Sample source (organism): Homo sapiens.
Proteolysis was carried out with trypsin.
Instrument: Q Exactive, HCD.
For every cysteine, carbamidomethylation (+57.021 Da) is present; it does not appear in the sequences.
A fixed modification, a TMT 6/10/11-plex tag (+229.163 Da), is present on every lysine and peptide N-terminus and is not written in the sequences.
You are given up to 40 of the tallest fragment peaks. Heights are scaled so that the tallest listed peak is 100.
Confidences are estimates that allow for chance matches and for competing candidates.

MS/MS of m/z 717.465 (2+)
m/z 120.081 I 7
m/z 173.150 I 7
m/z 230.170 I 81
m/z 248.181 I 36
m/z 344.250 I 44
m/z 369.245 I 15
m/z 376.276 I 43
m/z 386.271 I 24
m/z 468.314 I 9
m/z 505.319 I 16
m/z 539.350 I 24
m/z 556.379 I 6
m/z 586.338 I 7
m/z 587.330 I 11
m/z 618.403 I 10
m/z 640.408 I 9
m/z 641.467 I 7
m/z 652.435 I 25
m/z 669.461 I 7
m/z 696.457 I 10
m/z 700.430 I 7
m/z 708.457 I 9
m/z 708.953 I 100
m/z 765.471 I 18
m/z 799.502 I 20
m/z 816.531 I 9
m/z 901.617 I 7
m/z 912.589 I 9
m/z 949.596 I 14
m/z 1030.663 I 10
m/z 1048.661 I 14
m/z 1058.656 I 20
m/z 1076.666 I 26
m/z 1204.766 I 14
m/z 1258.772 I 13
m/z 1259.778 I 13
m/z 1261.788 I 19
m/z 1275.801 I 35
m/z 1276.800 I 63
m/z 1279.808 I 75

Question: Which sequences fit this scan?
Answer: RVAIFIEK (confident, 99%)

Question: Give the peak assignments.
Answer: 120.08 -> imm. F, 230.17 -> tag ion, 376.28 -> y_1, 386.27 -> b_1, 468.31 -> b_2-NH3, 505.32 -> y_2, 539.35 -> b_3-NH3, 556.38 -> b_3, 618.40 -> y_3, 641.47 -> a_4, 652.44 -> b_4-NH3, 669.46 -> b_4, 708.46 -> parent-H2O++, 708.95 -> parent-NH3++, 765.47 -> y_4, 799.50 -> b_5-NH3, 816.53 -> b_5, 912.59 -> b_6-NH3, 949.60 -> y_6, 1030.66 -> a_7, 1048.66 -> y_7, 1058.66 -> b_7

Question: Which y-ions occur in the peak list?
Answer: y1, y2, y3, y4, y6 and y7.